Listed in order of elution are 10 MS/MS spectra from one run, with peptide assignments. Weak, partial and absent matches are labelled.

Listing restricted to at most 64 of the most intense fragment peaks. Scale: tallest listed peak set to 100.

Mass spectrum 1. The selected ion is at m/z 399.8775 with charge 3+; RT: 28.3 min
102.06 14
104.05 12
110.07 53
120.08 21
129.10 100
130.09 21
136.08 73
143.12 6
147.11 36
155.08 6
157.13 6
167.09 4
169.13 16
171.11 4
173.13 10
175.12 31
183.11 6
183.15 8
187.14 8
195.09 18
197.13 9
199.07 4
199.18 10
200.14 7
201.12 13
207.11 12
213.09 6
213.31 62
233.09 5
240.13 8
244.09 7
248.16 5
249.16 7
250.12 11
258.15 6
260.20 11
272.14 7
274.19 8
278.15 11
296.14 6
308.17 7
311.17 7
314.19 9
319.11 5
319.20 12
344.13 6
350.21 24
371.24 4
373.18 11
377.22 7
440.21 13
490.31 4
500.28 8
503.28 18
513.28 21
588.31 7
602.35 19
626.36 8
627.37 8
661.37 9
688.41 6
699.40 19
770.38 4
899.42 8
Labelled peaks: 147.11 [y1 +K]; 278.15 [y2 +M]; 377.22 [y3 +V]; 770.38 [y6 +YET]; 899.42 [y7 +E]; 171.11 [b2 +VA]; 129.10 [y1-H2O]; 130.09 [y1-NH3]; 143.12 [a2]; 102.06 [imm. E]; 104.05 [imm. M]; 136.08 [imm. Y]
Rank 1: VAKEYETVMK - 0.90
Intensity explained: 32% | Neutral mass: 1196.611 Da

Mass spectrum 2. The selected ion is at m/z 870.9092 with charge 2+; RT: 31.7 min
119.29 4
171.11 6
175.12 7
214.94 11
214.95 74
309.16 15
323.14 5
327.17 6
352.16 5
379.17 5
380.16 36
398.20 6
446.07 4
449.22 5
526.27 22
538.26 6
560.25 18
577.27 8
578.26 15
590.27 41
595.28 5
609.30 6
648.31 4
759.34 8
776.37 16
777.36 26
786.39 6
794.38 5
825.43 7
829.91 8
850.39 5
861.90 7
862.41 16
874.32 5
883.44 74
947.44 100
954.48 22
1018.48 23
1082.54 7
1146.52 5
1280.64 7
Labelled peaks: 175.12 [y1 +R]; 590.27 [y5]; 850.39 [y7 +PY]; 947.44 [y8 +P]; 1018.48 [y9 +A]; 595.28 [b7]; 794.38 [b9 +QA]; 526.27 [y5-CH4SO]; 786.39 [y7-CH4SO]; 883.44 [y8-CH4SO]; 954.48 [y9-CH4SO]; 1082.54 [y10-CH4SO]; 1280.64 [y12-CH4SO]; 323.14 [b4-NH3]; 379.17 [b5-H2O]; 380.16 [b5-NH3]; 577.27 [b7-H2O]; 578.26 [b7-NH3]; 776.37 [b9-H2O]; 777.36 [b9-NH3]; 861.90 [precursor-H2O 2+]; 309.16 [int(PGGP)]; 327.17 [int(PTQ)]; 398.20 [int(PTQA)]; 538.26 [int(PGGPTQ)]
Rank 1: QGPGGPTQAPPYPGM(+15.99)NR - 0.90
Intensity explained: 72% | Source protein: AT-rich interactive domain-containing protein 1B (ARID1B, Q8NFD5) | Species: Homo sapiens | Neutral mass: 1739.804 Da

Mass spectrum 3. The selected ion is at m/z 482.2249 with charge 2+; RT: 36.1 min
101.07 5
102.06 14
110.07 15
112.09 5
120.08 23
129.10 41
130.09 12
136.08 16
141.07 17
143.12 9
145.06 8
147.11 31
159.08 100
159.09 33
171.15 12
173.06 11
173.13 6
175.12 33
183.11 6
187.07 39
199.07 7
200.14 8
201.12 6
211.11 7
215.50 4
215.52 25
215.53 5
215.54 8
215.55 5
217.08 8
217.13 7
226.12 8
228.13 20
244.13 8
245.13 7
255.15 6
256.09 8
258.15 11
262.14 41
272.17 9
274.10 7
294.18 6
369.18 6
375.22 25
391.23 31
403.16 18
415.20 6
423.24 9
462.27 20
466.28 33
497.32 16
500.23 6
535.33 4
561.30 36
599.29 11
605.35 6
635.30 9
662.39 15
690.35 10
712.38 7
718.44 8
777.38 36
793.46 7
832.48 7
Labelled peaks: nothing assigned
Rank 1: none found
Neutral mass: 962.435 Da

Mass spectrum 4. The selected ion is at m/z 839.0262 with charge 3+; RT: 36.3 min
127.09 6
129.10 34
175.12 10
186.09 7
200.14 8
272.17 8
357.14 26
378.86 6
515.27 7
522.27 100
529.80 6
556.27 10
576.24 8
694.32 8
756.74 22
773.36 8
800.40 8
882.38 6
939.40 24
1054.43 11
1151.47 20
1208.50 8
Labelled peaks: nothing assigned
Rank 1: unidentified
Neutral mass: 2514.057 Da

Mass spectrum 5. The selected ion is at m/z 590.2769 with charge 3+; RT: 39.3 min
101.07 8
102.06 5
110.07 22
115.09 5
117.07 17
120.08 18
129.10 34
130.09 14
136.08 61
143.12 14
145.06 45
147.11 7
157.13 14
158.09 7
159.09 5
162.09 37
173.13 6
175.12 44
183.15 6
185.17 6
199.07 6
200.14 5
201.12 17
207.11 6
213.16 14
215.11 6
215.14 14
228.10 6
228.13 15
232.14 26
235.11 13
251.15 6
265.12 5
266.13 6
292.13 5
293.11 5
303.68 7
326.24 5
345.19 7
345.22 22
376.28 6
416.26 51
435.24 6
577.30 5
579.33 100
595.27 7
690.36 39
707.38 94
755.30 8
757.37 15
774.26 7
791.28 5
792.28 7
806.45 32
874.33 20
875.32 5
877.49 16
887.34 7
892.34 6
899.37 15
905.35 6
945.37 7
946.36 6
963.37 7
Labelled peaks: 175.12 [y1 +R]; 232.14 [y2 +G]; 345.22 [y3 +I]; 416.26 [y4 +A]; 579.33 [y5 +Y]; 707.38 [y6 +Q]; 806.45 [y7 +V]; 877.49 [y8 +A]; 791.28 [b7]; 892.34 [b8 +T]; 963.37 [b9 +A]; 158.09 [y1-NH3]; 215.11 [y2-NH3]; 690.36 [y6-NH3]; 774.26 [b7-NH3]; 874.33 [b8-H2O]; 875.32 [b8-NH3]; 899.37 [b9-CH4SO]; 945.37 [b9-H2O]; 143.12 [a2]; 200.14 [int(VQ-CO)]; 207.11 [int(YA-CO)]; 228.13 [int(VQ)]; 235.11 [int(YA)]; 292.13 [int(QY)]; 101.07 [imm. Q]; 102.06 [imm. E]; 136.08 [imm. Y]
Rank 1: LGM(+15.99)ENDDTAVQYAIGR - 0.99
Intensity explained: 61% | Source protein: Cleavage stimulation factor subunit 1 (CSTF1, Q05048) | Species: Homo sapiens | Neutral mass: 1767.809 Da

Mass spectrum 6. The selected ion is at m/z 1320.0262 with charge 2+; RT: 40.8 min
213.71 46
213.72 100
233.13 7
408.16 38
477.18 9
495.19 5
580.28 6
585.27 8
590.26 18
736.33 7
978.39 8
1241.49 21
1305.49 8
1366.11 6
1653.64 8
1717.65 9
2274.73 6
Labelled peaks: 585.27 [y5]; 978.39 [y8 +YDD]; 1305.49 [y11 +PDD]; 1717.65 [y15]; 1241.49 [y11-CH4SO]
Rank 1: GEPYM(+15.99)SIQPAEDPDDYDDGFSM(+15.99)K - 0.60
Neutral mass: 2638.038 Da

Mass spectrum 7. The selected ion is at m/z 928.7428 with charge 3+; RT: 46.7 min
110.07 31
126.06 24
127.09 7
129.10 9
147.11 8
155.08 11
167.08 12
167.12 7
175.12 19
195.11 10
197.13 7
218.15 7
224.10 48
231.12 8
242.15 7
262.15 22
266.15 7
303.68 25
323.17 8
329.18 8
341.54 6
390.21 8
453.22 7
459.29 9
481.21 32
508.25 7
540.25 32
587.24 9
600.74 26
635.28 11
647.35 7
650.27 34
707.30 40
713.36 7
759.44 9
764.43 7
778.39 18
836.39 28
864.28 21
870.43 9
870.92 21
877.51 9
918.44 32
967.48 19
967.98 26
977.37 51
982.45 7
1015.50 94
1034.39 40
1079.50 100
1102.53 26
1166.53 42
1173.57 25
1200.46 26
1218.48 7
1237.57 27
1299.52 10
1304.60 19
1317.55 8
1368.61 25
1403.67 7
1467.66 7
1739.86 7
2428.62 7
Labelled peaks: 175.12 [y1 +R]; 262.15 [y2 +S]; 647.35 [y6]; 778.39 [y7 +M]; 982.45 [y9 +GM(+15.99)]; 1079.50 [y10 +P]; 540.25 [y10 2+]; 1166.53 [y11 +S]; 1237.57 [y12 +A]; 1368.61 [y13 +M]; 1467.66 [y14 +V]; 864.28 [b7]; 977.37 [b8 +I]; 1034.39 [b9 +G]; 1218.48 [b11 +PS]; 1317.55 [b12 +V]; 1015.50 [y10-CH4SO]; 508.25 [y10-CH4SO 2+]; 1102.53 [y11-CH4SO]; 1173.57 [y12-CH4SO]; 1304.60 [y13-CH4SO]; 1403.67 [y14-CH4SO]; 1200.46 [b11-H2O]; 600.74 [b11-H2O 2+]; 1299.52 [b12-H2O]; 650.27 [b12-H2O 2+]; 127.09 [int(GP-CO)]; 155.08 [int(GP)]; 231.12 [int(VM)]; 110.07 [imm. H]
Rank 1: SM(+15.99)DHFDDIGPSVVMASPGM(+15.99)MQSGLSR - 0.95
Intensity explained: 61% | Neutral mass: 2783.207 Da

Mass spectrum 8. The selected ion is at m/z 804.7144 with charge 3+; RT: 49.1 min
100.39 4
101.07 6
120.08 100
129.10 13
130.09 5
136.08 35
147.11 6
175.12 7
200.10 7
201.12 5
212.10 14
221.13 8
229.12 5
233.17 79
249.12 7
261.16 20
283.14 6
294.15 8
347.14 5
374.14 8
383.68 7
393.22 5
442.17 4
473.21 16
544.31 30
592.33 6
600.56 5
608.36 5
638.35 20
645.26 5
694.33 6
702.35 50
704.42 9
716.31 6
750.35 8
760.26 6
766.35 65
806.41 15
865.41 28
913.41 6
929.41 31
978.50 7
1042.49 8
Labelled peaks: 147.11 [y1 +K]; 294.15 [y2 +M(+15.99)]; 393.22 [y3 +V]; 766.35 [y6 +PM(+15.99)E]; 383.68 [y6 2+]; 929.41 [y7 +Y]; 1042.49 [y8 +I]; 261.16 [b2 +FI]; 694.33 [b7]; 129.10 [y1-H2O]; 130.09 [y1-NH3]; 702.35 [y6-CH4SO]; 865.41 [y7-CH4SO]; 978.50 [y8-CH4SO]; 233.17 [a2]; 200.10 [int(AQ)]; 201.12 [int(IS)]; 221.13 [int(TF-CO)]; 229.12 [int(EV)]; 249.12 [int(TF)]; 347.14 [int(GSMA)]; 374.14 [int(PM(+15.99)E)]; 473.21 [int(PM(+15.99)EV)]; 101.07 [imm. Q]; 120.08 [imm. F]; 136.08 [imm. Y]
Rank 1: FISGSMAGATAQTFIYPM(+15.99)EVM(+15.99)K - 0.90
Intensity explained: 78% | Source protein: Mitochondrial adenyl nucleotide antiporter SLC25A24 (SLC25A24, Q6NUK1) | Species: Homo sapiens | Neutral mass: 2411.121 Da

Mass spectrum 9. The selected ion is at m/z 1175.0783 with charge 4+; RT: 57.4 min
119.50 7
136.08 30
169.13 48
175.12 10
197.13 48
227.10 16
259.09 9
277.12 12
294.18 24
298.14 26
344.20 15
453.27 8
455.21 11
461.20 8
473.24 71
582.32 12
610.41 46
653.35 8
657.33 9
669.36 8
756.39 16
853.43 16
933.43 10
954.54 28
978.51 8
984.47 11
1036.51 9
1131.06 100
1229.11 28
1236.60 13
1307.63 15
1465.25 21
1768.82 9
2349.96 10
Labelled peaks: nothing assigned
Rank 1: unknown
Neutral mass: 4696.284 Da

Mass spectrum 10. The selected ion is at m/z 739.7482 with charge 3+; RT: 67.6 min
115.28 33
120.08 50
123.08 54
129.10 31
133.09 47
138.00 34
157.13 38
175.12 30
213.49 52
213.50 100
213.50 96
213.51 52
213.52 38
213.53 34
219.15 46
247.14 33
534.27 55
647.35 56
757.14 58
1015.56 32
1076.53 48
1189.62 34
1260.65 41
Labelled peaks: 534.27 [y5]; 647.35 [y6 +L]; 1076.53 [y10]; 1189.62 [y11 +I]; 1260.65 [y12 +A]; 247.14 [b2 +VF]; 129.10 [y1-H2O]; 219.15 [a2]; 120.08 [imm. F]
Rank 1: VFSLAVNLIAIDSQVLC(+57.02)GAVK - 0.90
Intensity explained: 36% | Source protein: Complement C3 (C3, P01024) | Species: Homo sapiens | Neutral mass: 2216.223 Da

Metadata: Monoclonal antibodies were used to immunoprecipitate their target proteins from cell culture extracts, maize or zebrafish tissue lysates. The specific bands, identified by comparison with a negative antibody control on SDS-PAGE and Western blot, were excised and analysed by LC-MS/MS to identify the antigen. Experimental condition: material: SDS-PAGE gel band of immunoprecipitate; treatment: immunoprecipitation with monoclonal antibody; extract: antibody pull-down, in-gel digest. Proteolysis: trypsin. Fragment ions were generated by HCD.